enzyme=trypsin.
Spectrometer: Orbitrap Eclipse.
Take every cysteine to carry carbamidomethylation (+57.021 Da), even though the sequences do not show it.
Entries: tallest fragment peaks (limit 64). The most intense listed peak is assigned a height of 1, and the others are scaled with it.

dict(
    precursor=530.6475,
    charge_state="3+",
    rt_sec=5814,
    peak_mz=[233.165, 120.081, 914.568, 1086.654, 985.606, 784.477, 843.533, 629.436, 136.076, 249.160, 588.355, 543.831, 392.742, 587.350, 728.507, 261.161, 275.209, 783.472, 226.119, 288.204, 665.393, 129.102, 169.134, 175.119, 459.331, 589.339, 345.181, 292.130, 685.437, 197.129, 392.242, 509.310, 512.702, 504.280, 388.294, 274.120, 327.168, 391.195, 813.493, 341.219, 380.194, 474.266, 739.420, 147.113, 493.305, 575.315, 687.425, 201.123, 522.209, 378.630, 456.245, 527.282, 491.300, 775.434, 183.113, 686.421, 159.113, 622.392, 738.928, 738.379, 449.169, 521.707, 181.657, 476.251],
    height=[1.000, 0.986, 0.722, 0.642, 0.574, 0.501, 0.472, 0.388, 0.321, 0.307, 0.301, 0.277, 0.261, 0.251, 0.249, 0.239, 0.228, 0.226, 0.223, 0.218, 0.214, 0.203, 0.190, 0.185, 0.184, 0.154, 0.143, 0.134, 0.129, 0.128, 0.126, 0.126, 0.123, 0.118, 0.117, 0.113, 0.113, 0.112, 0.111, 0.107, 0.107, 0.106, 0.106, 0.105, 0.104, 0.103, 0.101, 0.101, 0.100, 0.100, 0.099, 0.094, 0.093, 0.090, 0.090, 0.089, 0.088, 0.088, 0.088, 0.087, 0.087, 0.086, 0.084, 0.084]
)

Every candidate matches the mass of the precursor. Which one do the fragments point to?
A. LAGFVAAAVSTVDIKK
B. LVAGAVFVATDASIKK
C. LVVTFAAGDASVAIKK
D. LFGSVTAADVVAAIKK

Which one? D, LFGSVTAADVVAAIKK.

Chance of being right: 99%
Identified fragments: 120.08 = immonium F; 129.10 = y1-H2O; 147.11 = y1; 183.11 = internal VT-H2O; 201.12 = internal VT; 233.17 = a2; 261.16 = b2; 274.12 = internal FGS-H2O; 275.21 = y2; 292.13 = internal FGS; 341.22 = internal VVAA; 345.18 = internal GSVT; 388.29 = y3; 459.33 = y4; 493.31 = y10^2; 504.28 = b5; 543.83 = y11^2; 629.44 = y6; 665.39 = y14^2; 728.51 = y7; 738.93 = y15^2; 843.53 = y8; 914.57 = y9; 985.61 = y10; 1086.65 = y11